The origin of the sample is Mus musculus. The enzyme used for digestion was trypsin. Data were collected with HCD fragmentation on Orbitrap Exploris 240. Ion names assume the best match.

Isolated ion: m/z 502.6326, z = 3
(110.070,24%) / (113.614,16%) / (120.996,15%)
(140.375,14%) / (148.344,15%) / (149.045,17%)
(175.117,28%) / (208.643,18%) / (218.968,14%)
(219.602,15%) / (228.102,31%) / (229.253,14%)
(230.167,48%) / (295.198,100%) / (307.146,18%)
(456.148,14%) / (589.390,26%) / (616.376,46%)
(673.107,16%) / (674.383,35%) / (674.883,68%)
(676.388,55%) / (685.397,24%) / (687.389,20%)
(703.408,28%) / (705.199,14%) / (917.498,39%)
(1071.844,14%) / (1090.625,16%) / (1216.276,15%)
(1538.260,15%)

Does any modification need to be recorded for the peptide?
Yes, it has a TMT 6/10/11-plex tag on the N-terminus and a TMT 6/10/11-plex tag on K9.

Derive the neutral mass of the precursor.
From (m/z − 1.00728) × 3 we get 1504.876 Da.

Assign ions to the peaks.
175.12 y1 | 230.17 cleaved tag | 295.20 y3++ | 589.39 y3 | 616.38 b4 | 685.40 b5-H2O | 687.39 y4-NH3 | 703.41 b5 | 917.50 b7 | 1090.63 y8

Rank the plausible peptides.
(+229.16)-SVSLSVDGK(+229.16)R 99%

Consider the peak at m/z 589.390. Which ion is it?
The ion observed at m/z 589.390 is y3. It represents the last 3 residues (GKR), charge 1+.

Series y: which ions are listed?
y1, y3 and y8.

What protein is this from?
GTP-binding protein Di-Ras1 (Diras1, Q91Z61), residues 172 to 181.

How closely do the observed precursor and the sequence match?
theoretical_mz=502.6399; error=-14.5 ppm.